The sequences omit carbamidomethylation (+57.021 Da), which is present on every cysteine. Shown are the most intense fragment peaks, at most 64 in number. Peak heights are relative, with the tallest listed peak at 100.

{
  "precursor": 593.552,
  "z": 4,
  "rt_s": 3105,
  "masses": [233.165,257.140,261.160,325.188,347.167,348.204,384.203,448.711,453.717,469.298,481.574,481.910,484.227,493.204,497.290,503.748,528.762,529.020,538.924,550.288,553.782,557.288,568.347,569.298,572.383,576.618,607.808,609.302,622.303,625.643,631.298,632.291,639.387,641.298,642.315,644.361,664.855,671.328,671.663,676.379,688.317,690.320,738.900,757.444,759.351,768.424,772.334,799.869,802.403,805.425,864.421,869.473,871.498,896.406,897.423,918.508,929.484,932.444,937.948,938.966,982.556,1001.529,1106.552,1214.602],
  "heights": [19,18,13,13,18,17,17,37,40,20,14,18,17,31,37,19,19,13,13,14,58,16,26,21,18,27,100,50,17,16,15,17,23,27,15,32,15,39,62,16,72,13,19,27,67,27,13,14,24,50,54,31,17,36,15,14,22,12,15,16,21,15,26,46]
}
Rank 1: FLVHFIGDAHQPLHAGFHGDR [firm]
Mods: none | Calculated mass: 2370.1770 Da | Explained intensity: 52% | Order not shown by the fragments: F1-L2, G7-D8, A9-H10, P12-L13, G19-R21
Ion assignments:
| m/z | ion |
|---|---|
| 688.32 | y(6) |
| 759.35 | y(7) |
| 671.66 | y(18)³⁺+i |
| 553.78 | y(10)²⁺ |
| 864.42 | y(16)²⁺ |
| 609.30 | y(11)-NH3²⁺ |
| 671.33 | y(18)³⁺ |
| 497.29 | b(4) |
| 448.71 | y(8)²⁺ |
| 896.41 | y(8) |
| 644.36 | b(5) |
| 576.62 | y(16)³⁺ |
| 757.44 | b(6) |
| 1106.55 | y(10) |
| 929.48 | b(8) |
| 569.30 | b(10)²⁺ |
| 503.75 | y(18)⁴⁺ |
| 233.17 | a(2) |
| 481.91 | y(13)³⁺+i |
| 347.17 | y(3) |
| 384.20 | internal VHF |
| 484.23 | y(4) |
| 348.20 | internal PLH |
| 625.64 | y(17)³⁺ |
| 631.30 | y(5) |
| 937.95 | y(17)²⁺ |
| 481.57 | y(13)³⁺ |
| 538.92 | y(15)³⁺ |
| 261.16 | b(2) |

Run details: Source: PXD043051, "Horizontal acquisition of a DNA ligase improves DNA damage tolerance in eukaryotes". The sample analysed here came from Adineta vaga. Recorded for this sample: material: whole animal soluble protein extract. Cleavage enzyme: trypsin. Source instrument: timsTOF Pro.